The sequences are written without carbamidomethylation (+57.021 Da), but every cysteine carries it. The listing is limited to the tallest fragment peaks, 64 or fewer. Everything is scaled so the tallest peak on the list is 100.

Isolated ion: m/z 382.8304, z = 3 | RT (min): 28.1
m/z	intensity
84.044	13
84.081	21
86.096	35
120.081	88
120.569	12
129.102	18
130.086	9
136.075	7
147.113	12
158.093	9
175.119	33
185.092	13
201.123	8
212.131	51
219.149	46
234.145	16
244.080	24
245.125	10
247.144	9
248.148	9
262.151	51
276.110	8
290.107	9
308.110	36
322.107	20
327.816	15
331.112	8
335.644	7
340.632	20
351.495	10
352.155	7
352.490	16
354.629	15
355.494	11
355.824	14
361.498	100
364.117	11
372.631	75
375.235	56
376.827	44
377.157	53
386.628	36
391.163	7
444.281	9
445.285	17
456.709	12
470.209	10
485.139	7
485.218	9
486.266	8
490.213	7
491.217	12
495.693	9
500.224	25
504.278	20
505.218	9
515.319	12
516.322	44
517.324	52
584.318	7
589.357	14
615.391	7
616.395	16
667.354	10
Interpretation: M[Oxidation]SIEQELSR with a calcium ion in place of two protons (+37.947 Da); the site is not settled (highly likely)
From protein: Condensin complex subunit 1 (dpy-28, Q9U2M1) | Position in protein: 691-699 | Protein's organism: Caenorhabditis elegans | Precursor neutral mass: 1145.469 Da
Peak labels: y1 (175.119); y2 (262.151); y3 (375.235); y4 (504.278); y7(2+) (456.709); y8(2+) (500.224); y1-17 (158.093); y2-17 (245.125); y4-18 (486.266); y6-18(2+) (391.163); y8-18(2+) (491.217); precursor-64(3+) (361.498); precursor-18(3+) (376.827); precursor-17(3+) (377.157); immonium E-18 (84.044); immonium L/I (86.096)

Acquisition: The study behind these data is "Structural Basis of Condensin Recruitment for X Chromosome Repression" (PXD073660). Origin (species): Caenorhabditis elegans. Sample details: treatment: BS3 cross-linking; dose: 0.5 mM BS3; extract: in-gel trypsin digest of cross-linked bands. The peptides result from digestion with trypsin. Data acquired on Orbitrap Ascend.